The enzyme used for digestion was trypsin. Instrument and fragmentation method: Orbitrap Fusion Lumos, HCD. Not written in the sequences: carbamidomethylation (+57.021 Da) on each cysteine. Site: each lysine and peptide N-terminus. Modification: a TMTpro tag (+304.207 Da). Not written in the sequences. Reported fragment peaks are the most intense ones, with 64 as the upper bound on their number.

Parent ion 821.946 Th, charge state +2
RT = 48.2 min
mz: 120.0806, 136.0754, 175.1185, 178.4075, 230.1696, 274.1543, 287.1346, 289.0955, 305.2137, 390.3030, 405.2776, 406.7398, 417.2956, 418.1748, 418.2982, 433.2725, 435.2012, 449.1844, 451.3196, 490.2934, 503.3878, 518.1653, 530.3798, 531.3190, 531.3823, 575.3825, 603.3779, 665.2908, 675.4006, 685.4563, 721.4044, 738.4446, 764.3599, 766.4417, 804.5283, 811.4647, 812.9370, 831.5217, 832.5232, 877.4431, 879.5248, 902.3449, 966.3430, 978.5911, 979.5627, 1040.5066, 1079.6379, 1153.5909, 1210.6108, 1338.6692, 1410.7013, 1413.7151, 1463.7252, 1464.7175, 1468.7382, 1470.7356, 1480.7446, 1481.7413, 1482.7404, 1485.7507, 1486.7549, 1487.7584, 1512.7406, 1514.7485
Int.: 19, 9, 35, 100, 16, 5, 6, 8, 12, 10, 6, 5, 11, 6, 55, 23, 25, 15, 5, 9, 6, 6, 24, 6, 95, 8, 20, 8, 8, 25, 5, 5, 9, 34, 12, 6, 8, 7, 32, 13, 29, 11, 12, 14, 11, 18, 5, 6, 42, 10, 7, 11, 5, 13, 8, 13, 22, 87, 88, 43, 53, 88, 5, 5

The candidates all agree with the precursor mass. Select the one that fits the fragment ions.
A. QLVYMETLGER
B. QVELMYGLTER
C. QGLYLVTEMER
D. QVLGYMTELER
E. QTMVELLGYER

C (QGLYLVTEMER). Ion types: b and y; matched: 3 for A, 3 for B, 15 for C, 3 for D and 3 for E.

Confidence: secure
What each peak is: 136.0754 -> imm. Y, 175.1185 -> y1, 287.1346 -> y2-NH3, 305.2137 -> whole tag, 405.2776 -> a1, 418.1748 -> y3-NH3, 433.2725 -> b1, 435.2012 -> y3, 490.2934 -> b2, 575.3825 -> a3, 603.3779 -> b3, 665.2908 -> y5, 738.4446 -> a4, 764.3599 -> y6, 766.4417 -> b4, 812.9370 -> precursor-H2O++, 877.4431 -> y7, 879.5248 -> b5, 978.5911 -> b6, 1040.5066 -> y8, 1079.6379 -> b7, 1153.5909 -> y9, 1210.6108 -> y10